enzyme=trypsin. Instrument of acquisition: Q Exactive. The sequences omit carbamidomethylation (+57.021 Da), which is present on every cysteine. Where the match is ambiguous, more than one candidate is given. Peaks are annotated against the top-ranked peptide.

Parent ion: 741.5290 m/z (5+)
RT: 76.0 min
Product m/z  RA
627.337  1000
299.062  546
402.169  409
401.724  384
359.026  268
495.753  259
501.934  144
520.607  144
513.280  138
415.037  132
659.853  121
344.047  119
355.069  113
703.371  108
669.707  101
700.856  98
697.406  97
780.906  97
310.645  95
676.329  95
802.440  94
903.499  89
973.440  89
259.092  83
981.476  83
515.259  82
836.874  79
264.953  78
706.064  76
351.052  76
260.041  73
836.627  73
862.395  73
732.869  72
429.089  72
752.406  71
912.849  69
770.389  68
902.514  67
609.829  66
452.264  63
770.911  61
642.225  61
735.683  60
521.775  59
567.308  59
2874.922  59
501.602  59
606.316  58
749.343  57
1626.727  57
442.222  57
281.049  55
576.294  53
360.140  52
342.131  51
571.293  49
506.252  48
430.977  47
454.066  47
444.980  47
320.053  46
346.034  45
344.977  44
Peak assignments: 506.252 (y4); 802.440 (y7 +PAK); 401.724 (y7++); 659.853 (y12++); 703.371 (y13++ +S); 501.602 (y14+++ +P); 520.607 (y15+++ +G); 981.476 (y19++); 259.092 (b2 +EE); 360.140 (b3 +T); 342.131 (b3-H2O); 501.934 (y14+++ isotope)
Candidate: EETPSENGMNNGDHEVASEDGPSSVSKDPAKTTER at M+2 70%; or EETPSEN[+0.9840]GMNNGDHEVASEDGPSSVSKDPAKTTER at M+1 10%; or EETPSENGMNN[+0.9840]GDHEVASEDGPSSVSKDPAKTTER at M+1 10%; or something unlisted 10%
A deamidated peptide is hard to tell from a heavier isotope of the unmodified one.
Precursor neutral mass: 3702.609 Da (M+2 peak)